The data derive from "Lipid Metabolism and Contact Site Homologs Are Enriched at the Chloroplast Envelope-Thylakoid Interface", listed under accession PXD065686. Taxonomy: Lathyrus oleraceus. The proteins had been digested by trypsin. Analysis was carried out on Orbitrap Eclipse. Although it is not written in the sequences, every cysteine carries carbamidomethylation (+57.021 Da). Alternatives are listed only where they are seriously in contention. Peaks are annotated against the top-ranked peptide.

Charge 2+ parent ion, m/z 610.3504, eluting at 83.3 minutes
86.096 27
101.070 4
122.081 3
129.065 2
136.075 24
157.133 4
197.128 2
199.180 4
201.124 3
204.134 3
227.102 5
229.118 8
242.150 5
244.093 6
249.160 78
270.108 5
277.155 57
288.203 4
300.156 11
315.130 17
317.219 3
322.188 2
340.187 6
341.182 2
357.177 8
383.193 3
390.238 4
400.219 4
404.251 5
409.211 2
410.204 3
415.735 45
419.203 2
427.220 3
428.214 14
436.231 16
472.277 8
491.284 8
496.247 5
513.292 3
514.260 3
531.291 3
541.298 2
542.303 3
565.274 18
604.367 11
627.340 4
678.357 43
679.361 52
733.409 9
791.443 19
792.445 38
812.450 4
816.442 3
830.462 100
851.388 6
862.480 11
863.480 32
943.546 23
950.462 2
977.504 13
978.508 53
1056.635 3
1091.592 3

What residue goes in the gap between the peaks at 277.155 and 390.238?
Difference 113.083, in line with leucine or isoleucine (L/I) (residue mass 113.084).

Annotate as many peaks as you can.
86.096	imm L/I
136.075	imm Y
201.124	int(LS)
204.134	y2
227.102	int(PE)
249.160	a2
277.155	b2
317.219	y3
340.187	int(LPE)
390.238	b3
404.251	y4
415.735	y8++
427.220	int(PELS)
472.277	y9++
491.284	y5
604.367	y6
627.340	int(PELSSI)
733.409	y7
812.450	y8-H2O
830.462	y8
943.546	y9
1056.635	y10

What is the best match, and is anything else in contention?
* YLLPELSSIGK - confident, 99%
Likely co-fragmented peptide: GAIDAIIENRF, charge 2, m/z 609.83; its peaks: b2 129.065, b3 242.150, y2 322.188, b4 357.177, b5 428.214, y3 436.231, b6 541.298, y4 565.274, y5 678.357, y6 791.443, y7 862.480, y8 977.504